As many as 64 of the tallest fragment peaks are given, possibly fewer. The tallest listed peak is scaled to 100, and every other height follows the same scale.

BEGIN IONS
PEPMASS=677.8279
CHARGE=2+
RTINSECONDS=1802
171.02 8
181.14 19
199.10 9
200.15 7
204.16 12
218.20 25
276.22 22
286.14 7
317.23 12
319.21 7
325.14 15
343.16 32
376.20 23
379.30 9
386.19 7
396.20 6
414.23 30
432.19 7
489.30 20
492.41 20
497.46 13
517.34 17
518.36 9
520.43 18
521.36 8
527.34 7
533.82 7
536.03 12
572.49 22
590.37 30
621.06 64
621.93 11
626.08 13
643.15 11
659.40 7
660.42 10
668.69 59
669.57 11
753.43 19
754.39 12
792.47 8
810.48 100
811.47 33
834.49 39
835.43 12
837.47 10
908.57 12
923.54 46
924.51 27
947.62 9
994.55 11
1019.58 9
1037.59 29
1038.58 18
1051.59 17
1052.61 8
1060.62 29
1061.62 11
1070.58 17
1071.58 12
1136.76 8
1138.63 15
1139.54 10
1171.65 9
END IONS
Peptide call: ESSGALGYTLGDGK (0.99)
Modified residues: none
Chemical formula: C57H91N15O23
Bonds covered: 11 of 13
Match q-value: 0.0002
Observed mass: 1353.641 Da
Residues whose order the peaks leave open: E1-S2, G13-K14
Ion assignments:
199.10 b2-18
204.16 y2
276.22 a3
286.14 b3-18
319.21 y3
343.16 b4-18
376.20 y4
414.23 b5-18
432.19 b5
489.30 y5
517.34 a6
527.34 b6-18
590.37 y6
668.69 p-18(2+)
753.43 y7
754.39 y7 13C
792.47 y8-18
810.48 y8
811.47 y8 13C
923.54 y9
924.51 y9 13C
994.55 y10
1051.59 y11
1052.61 y11 13C
1138.63 y12
1139.54 y12 13C

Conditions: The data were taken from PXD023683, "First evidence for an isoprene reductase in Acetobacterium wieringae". Experimental condition: organism: enrichment culture (Acetobacterium wieringae and Comamonas sp.); material: cells; medium: H2/bicarbonate minimal medium; treatment: no isoprene; time: 10 days. Digested with trypsin. Setup: Orbitrap Fusion Lumos, HCD. Fragments were measured at unit resolution, so match them within 0.5 m/z.